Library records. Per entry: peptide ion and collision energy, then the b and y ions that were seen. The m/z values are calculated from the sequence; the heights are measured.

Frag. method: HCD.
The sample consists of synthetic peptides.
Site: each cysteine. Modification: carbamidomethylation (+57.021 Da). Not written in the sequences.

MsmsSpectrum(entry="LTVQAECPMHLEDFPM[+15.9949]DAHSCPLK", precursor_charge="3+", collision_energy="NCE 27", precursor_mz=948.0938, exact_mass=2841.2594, mass=[147.113,215.139,442.266,586.265,659.800,838.376,906.906,1020.952,1100.968,1165.489,1171.523,1201.008,1265.037,1314.571], h=[110,327,106,322,118,330,134,452,364,186,318,999,390,394], annotation=["y1","b2","b4","y10^2","y11^2","y14^2","y15^2","y17^2","y18^2","y19^2","y10","y20^2","y21^2","y22^2"])

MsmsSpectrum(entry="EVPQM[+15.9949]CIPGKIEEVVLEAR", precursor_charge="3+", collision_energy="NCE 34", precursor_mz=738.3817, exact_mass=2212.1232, mass=[175.119,229.118,246.156,375.199,488.283,587.351,593.346,621.856,670.383,686.420,726.925,806.940,815.462,880.458,944.487,944.505,993.013,1057.589,1242.705,1339.758], h=[190,168,472,128,327,563,34,54,559,348,100,36,514,211,999,999,150,423,110,821], annotation=["y1","b2","y2","y3","y4","y5","y10^2","y11^2","y12^2","y6","y13^2","y14^2","y7","y15^2","y16^2","y8","y17^2","y9","y11","y12"])

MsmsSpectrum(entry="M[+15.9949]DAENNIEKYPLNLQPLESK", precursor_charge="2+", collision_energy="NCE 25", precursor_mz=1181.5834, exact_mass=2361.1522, mass=[234.145,334.107,363.187,463.149,573.324,577.192,691.235,701.383,804.319,814.467,895.425,928.510,933.362,943.951,950.512,1000.493,1015.034,1050.552,1061.457,1065.015,1108.531,1138.647,1224.520,1301.710,1429.805,1434.657,1548.700,1558.848,1661.784,1671.932,1789.843], h=[84,48,62,55,999,43,85,121,168,96,40,78,128,36,175,50,39,650,152,151,35,752,472,320,133,66,61,198,96,41,287], annotation=["y2","b3","y3","b4","y5","b5","b6","y6","b7","y7","b15^2","y8","b8","b16^2","y16^2","b17^2","y17^2","y18^2","b9","b18^2","b19^2","y10","b10","y11","y12","b12","b13","y13","b14","y14","b15"])

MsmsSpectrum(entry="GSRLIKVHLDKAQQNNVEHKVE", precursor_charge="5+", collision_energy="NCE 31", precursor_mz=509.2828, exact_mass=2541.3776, mass=[145.061,148.060,247.129,256.645,264.169,297.856,301.162,321.166,328.216,366.184,370.701,373.893,375.224,377.750,408.870,414.246,416.591,427.722,440.270,446.280,475.248,482.956,484.743,502.822,512.283,513.590,525.642,527.330,548.773,551.285,560.335,563.657,596.971,601.671,612.802,624.383,629.994,634.694,641.325,648.321,655.425,659.901,672.692,677.708,723.394,723.931,740.394,754.493,769.882,787.960,826.424,844.981,854.437,902.003,1016.058], h=[12,500,111,365,11,11,93,58,30,53,106,40,475,282,11,113,37,66,108,724,50,51,59,142,999,39,87,326,62,140,228,357,377,985,25,64,62,110,418,37,326,52,30,39,32,69,54,94,25,39,23,25,16,27,16], annotation=["b2","y1","y2","y4^2","b5^2","b8^3","b3","y5^2","b6^2","y9^3","y6^2","b10^3","y3","b7^2","y10^3","b4","b11^3","y7^2","b12^3","b8^2","y12^3","b13^3","y8^2","b9^2","y4","y13^3","b14^3","b5","y9^2","y14^3","b10^2","b15^3","y15^3","b16^3","y10^2","b11^2","y16^3","b17^3","y5","y11^2","b6","b12^2","y17^3","b18^3","b19^3","b13^2","y6","b7","y13^2","b14^2","y14^2","b15^2","y7","b16^2","b18^2"])

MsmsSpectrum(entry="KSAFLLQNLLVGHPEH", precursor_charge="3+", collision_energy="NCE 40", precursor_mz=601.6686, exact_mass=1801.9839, mass=[156.077,216.134,260.119,274.166,285.119,287.171,288.630,330.708,338.164,382.172,394.706,394.737,434.240,451.758,508.300,519.231,547.324,576.253,660.408,675.321,711.417,788.405,901.489,902.509,1015.594,1128.678], h=[768,26,41,4,110,37,48,34,44,999,12,10,78,36,15,40,253,152,141,173,2,114,24,116,46,4], annotation=["y1","b2","y4^2","b5^2","y2","b3","y5^2","b6^2","y6^2","y3","y7^2","b7^2","b4","b8^2","b9^2","y4","b5","y5","b6","y6","b13^2","y7","y8","b8","b9","b10"])

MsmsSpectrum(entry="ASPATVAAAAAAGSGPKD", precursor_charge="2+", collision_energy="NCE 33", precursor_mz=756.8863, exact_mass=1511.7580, mass=[134.045,159.076,256.129,262.140,327.166,359.193,416.214,428.214,503.246,527.282,560.267,598.320,631.305,669.357,677.852,702.342,740.394,773.379,811.431,844.416,882.468,915.453,986.490,1085.559,1186.606,1257.643,1354.696], h=[7,31,93,24,97,113,194,75,148,81,280,61,271,117,107,290,33,363,18,499,12,637,999,303,247,77,32], annotation=["y1","b2","b3","y2","b4","y3","y4","b5","y5","b6","y6","b7","y7","b8","y16^2","y8","b9","y9","b10","y10","b11","y11","y12","y13","y14","y15","y16"])